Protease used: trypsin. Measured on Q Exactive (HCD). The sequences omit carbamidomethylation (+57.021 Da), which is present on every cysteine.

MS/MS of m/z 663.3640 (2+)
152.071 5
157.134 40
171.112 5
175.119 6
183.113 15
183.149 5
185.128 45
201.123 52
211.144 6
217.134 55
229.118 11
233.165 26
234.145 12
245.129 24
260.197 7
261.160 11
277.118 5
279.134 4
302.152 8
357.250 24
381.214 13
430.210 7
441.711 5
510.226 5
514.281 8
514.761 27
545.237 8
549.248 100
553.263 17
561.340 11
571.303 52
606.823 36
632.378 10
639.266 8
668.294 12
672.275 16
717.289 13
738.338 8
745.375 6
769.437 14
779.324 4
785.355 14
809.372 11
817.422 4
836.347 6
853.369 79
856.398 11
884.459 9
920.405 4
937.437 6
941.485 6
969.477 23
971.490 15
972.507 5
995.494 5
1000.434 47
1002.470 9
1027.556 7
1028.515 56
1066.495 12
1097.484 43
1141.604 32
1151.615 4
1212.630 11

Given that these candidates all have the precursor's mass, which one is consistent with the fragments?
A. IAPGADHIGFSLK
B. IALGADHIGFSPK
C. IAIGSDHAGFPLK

Selected: C, IAIGSDHAGFPLK.

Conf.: confident
Ions assigned:
157.134: a2
185.128: b2
260.197: y2
302.152: internal-GFP
357.250: y3
514.761: y10 2+
561.340: y5
571.303: y11 2+
606.823: y12 2+
632.378: y6
769.437: y7
884.459: y8
941.485: a10
969.477: b10
971.490: y9
1028.515: y10
1141.604: y11
1212.630: y12
Looks chimeric with: EVPFGQDGDFSK, charge 2, m/z 663.30; its peaks: b2 229.118, y2 234.145, y3 381.214, y5 553.263, y6 668.294, y8 853.369, y9 1000.434, y10 1097.484